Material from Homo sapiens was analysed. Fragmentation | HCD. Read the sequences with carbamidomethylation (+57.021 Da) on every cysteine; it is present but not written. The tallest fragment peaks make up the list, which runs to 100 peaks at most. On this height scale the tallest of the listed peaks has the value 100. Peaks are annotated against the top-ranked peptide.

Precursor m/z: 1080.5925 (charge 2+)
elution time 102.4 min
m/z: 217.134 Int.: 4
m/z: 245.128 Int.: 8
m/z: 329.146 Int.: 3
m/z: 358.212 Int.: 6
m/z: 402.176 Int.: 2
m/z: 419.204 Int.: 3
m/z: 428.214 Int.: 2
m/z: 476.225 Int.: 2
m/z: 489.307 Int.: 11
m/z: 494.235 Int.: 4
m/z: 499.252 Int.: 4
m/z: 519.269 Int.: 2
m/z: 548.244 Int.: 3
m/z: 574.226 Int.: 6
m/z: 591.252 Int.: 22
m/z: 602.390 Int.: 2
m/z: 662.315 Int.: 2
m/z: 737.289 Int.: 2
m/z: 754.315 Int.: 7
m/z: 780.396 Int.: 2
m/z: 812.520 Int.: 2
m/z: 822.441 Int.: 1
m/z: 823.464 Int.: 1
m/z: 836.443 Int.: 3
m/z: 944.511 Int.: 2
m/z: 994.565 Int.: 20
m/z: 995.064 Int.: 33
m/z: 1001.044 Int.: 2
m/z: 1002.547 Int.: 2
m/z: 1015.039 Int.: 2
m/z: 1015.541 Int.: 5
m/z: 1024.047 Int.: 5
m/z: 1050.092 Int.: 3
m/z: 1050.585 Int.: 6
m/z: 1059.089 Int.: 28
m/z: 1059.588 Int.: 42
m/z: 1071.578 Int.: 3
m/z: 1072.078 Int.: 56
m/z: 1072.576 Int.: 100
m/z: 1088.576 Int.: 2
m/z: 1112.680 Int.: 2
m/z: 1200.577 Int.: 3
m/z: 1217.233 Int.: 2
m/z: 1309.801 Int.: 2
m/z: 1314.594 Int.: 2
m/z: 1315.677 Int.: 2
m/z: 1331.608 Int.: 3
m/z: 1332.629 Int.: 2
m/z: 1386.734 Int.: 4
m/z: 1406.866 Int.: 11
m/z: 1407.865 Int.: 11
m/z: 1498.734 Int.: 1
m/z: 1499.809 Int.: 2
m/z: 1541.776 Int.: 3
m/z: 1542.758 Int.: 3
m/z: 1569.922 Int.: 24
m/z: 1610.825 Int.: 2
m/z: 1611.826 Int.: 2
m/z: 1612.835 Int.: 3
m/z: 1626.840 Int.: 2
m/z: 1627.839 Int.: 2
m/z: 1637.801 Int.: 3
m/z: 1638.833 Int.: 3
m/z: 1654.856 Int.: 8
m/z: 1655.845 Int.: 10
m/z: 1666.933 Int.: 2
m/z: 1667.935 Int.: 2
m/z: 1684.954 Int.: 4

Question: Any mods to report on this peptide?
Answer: Yes, the peptide is modified: carbamylation on the N-terminus.

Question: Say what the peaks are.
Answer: y4 at 489.307, y5 at 602.390, y7 at 812.520, y11 at 1309.801, y12 at 1406.866, y13 at 1569.922, y14 at 1684.954, y16++ at 994.565, b3 at 476.225, b4 at 591.252, b5 at 754.315, b13++ at 836.443, b16++ at 1015.039, y14-H2O at 1666.933, y14-NH3 at 1667.935, b4-NH3 at 574.226, b5-NH3 at 737.289, b9-NH3 at 1200.577, b10-NH3 at 1331.608, b12-NH3 at 1541.776, b13-NH3 at 1654.856, prec-H2O++ at 1071.578, prec-NH3++ at 1072.078, internal-IPF at 358.212, internal-FRD at 419.204, y16++ M+1 at 995.064, prec-NH3++ M+1 at 1072.576, y12 M+1 at 1407.865, b13-NH3 M+1 at 1655.845

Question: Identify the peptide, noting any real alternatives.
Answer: {"[Carbamyl]-EFRDYPPLRMPIIPFLL": "almost certain, 99%"}

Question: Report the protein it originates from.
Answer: Very-long-chain enoyl-CoA reductase (TECR, Q9NZ01), residues 292 to 308.

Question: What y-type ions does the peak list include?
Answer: y4, y5, y7, y11, y12, y13, y14 and y16.

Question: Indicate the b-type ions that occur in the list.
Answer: b3, b4, b5, b13 and b16.

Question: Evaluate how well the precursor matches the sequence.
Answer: Error +4.8 ppm vs. calculated m/z 1080.5874.